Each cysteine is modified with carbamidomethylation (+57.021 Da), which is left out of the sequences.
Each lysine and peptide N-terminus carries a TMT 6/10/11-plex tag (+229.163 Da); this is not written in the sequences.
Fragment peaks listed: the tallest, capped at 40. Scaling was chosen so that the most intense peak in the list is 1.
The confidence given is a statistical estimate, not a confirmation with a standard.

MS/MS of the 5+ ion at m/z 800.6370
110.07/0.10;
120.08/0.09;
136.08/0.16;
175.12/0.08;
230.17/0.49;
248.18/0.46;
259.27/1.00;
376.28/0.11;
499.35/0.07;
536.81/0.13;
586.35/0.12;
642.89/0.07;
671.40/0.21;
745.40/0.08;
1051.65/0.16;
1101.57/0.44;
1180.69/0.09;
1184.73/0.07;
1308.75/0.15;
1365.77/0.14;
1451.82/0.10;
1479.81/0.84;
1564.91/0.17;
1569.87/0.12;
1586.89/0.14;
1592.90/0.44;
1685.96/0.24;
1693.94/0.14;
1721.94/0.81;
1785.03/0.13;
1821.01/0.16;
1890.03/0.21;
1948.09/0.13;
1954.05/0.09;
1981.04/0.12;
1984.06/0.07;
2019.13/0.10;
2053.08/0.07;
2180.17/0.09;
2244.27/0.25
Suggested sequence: AVVLARPDEQGNLEVCAYVVQKPGSEFAPAGLR
Estimated probability: 99%
Modifications: only the fixed ones | Calculated monoisotopic mass: 3998.1454 Da | Precursor mass error: +0.8 ppm | Measured neutral mass: 3998.149 Da | Stretches of unproven order: A1-V3, L4-D8, Q21-K22, P23-L32
Ions assigned:
110.07/0.10 "?";
120.08/0.09 "immonium F";
136.08/0.16 "immonium Y";
175.12/0.08 "y1";
230.17/0.49 "tag ion";
248.18/0.46 "?";
259.27/1.00 "?";
376.28/0.11 "?";
499.35/0.07 "b3";
536.81/0.13 "?";
586.35/0.12 "?";
642.89/0.07 "?";
671.40/0.21 "?";
745.40/0.08 "?";
1051.65/0.16 "b8";
1101.57/0.44 "y11";
1180.69/0.09 "b9";
1184.73/0.07 "?";
1308.75/0.15 "b10";
1365.77/0.14 "b11";
1451.82/0.10 "a12";
1479.81/0.84 "b12";
1564.91/0.17 "a13";
1569.87/0.12 "y13-NH3";
1586.89/0.14 "y13";
1592.90/0.44 "b13";
1685.96/0.24 "y14";
1693.94/0.14 "a14";
1721.94/0.81 "b14";
1785.03/0.13 "y15";
1821.01/0.16 "b15";
1890.03/0.21 "?";
1948.09/0.13 "y16";
1954.05/0.09 "?";
1981.04/0.12 "b16";
1984.06/0.07 "?";
2019.13/0.10 "y17";
2053.08/0.07 "?";
2180.17/0.09 "?";
2244.27/0.25 "?"

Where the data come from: The sample material stems from Bacillus subtilis PY79. Sample conditions: strain: PY79; material: mature spores; extract: high pH reversed-phase peptide fraction; fraction: 6. Digestion protease: trypsin. Instrument = Orbitrap Fusion.